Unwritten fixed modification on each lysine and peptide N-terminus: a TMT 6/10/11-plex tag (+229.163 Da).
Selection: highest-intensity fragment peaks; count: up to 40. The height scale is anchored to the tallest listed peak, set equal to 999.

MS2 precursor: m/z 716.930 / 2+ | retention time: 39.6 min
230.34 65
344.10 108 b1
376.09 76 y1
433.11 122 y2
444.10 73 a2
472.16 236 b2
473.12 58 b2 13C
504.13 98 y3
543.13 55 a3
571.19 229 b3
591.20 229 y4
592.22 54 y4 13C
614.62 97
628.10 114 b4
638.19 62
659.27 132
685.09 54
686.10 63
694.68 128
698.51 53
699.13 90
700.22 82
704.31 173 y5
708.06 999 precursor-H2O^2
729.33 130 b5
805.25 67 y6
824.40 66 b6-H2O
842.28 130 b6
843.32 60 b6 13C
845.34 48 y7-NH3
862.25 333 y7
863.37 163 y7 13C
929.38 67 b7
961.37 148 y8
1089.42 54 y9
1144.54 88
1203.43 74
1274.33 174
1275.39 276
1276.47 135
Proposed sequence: NQVGTISAGK (0.99)
Mods: only the fixed ones
Molecular formula: C56[13C]8H111N15[15N]2O19
Explained intensity: 71%
Source protein: Constitutive coactivator of PPAR-gamma-like protein 2 (FAM120C, Q9NX05)
Position in protein: 434-443
Species: Homo sapiens
Measured neutral mass: 1431.845 Da
Residues the ladder does not order: none

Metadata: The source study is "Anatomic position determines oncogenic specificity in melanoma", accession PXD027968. Sample organism: Homo sapiens. Cell lysis, anti-V5 immunoprecipitation on Protein G beads, on-bead trypsin/LysC digestion, TMT11-plex labelling, high-pH reversed-phase fractionation into 4 fractions; EASY-nLC 1200 with Orbitrap Fusion Lumos, MS3 SPS. The sample: strain: WM3918; material: melanoma cells; genotype: CRKL overexpression; extract: anti-V5 immunoprecipitation; multiplexed groups: V5-tagged CRKL bait (6 replicates) and untagged CRKL control (5 replicates). Proteins were subjected to digestion with trypsin. Instrument: Orbitrap Fusion Lumos (fragmentation by CID). Expect fragment mass errors of up to 0.5 m/z.